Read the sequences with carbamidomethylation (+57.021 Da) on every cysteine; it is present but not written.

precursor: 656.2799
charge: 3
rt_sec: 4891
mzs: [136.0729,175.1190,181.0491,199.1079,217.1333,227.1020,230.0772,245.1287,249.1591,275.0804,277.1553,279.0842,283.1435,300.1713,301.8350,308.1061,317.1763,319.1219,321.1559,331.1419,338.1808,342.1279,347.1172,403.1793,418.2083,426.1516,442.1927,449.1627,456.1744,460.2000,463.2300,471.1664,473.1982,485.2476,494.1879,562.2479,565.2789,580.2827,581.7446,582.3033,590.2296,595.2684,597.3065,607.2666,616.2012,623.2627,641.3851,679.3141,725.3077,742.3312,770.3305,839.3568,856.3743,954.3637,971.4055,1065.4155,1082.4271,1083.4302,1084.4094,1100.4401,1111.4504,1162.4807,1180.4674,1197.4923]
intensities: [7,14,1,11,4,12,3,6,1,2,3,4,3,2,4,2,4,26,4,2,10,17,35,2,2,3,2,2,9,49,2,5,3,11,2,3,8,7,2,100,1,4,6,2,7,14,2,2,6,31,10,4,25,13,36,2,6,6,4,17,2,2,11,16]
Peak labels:
y1 175.1190
y2 338.1808
y3 485.2476
y4 582.3033
y5 742.3312
y6 856.3743
y7 971.4055
y8 1100.4401
y9 1197.4923
b2 347.1172
b3 460.2000
b4 623.2627
b5 770.3305
b8 1111.4504
y2-NH3 321.1559
y4-NH3 565.2789
y4-NH3^2+ 283.1435
y5-NH3 725.3077
y6-NH3 839.3568
y7-NH3 954.3637
y8-H2O 1082.4271
y8-NH3 1083.4302
y9-NH3 1180.4674
b3-H2O 442.1927
a2 319.1219
a4 595.2684
int. PE-CO 199.1079
int. FP-CO 217.1333
int. PE 227.1020
int. DN 230.0772
int. FP 245.1287
int. LY-CO 249.1591
int. NC 275.0804
int. LY 277.1553
int. WL 300.1713
int. PED 342.1279
int. PEDN 456.1744
int. WLY 463.2300
int. PEDNC 616.2012
imm(Y) 136.0729
Suggested sequence: CWLYFPEDNCPFYR, probability 99%
Modifications: only the fixed ones; Elemental formula: C92H119N21O24S2; Theoretical neutral mass: 1965.8178 Da; Matched intensity: 89%; Bond coverage: 12 of 13; From protein: Amine oxidase domain-containing protein (SMACR_02507, A0A8S8ZV60); Species: Sordaria macrospora

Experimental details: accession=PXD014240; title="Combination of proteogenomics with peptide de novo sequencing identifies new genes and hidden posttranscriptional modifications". Source species: Sordaria macrospora. Sample details: strain: R19027 (wild type); genotype: wild type; genome: PRJNA391581; material: mycelium; time: 7 days; medium: BMM liquid medium; method: trypsin digestion, pH 8. Proteins were proteolysed with trypsin.